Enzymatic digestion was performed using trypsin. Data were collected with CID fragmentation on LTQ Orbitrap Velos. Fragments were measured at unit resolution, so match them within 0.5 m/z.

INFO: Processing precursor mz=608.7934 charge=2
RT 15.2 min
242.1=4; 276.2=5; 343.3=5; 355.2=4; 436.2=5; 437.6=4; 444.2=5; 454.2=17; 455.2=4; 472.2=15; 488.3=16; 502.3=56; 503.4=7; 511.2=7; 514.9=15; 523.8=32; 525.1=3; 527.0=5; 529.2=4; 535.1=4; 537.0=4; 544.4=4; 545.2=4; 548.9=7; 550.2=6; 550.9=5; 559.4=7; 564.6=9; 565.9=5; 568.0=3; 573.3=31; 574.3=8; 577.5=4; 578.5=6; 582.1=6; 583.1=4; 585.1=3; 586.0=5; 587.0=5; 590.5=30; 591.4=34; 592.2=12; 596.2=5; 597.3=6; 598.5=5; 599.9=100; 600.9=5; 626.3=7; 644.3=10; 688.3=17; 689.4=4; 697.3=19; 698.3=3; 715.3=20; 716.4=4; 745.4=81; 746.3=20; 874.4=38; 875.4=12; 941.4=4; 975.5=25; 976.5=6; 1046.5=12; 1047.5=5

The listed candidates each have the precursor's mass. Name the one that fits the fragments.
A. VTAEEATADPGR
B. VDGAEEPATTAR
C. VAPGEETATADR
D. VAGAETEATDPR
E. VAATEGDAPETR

Best fit: E
b and y ions with a match: 4 for A, 8 for B, 5 for C, 6 for D and 19 for E.

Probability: 99%
Fragment assignments: {"b3": 242.1, "y2": 276.2, "b4": 343.3, "a5": 444.2, "b5-H2O": 454.2, "b5-H2O M+1": 455.2, "b5": 472.2, "y9²⁺": 488.3, "y4": 502.3, "y4 M+1": 503.4, "b6-H2O": 511.2, "y10-H2O²⁺": 514.9, "y10²⁺": 523.8, "b6": 529.2, "y5": 573.3, "y5 M+1": 574.3, "parent-H2O²⁺": 599.9, "b7-H2O": 626.3, "b7": 644.3, "y6": 688.3, "y6 M+1": 689.4, "b8-H2O": 697.3, "b8-H2O M+1": 698.3, "b8": 715.3, "b8 M+1": 716.4, "y7": 745.4, "y7 M+1": 746.3, "y8": 874.4, "y8 M+1": 875.4, "b10": 941.4, "y9": 975.5, "y9 M+1": 976.5, "y10": 1046.5, "y10 M+1": 1047.5}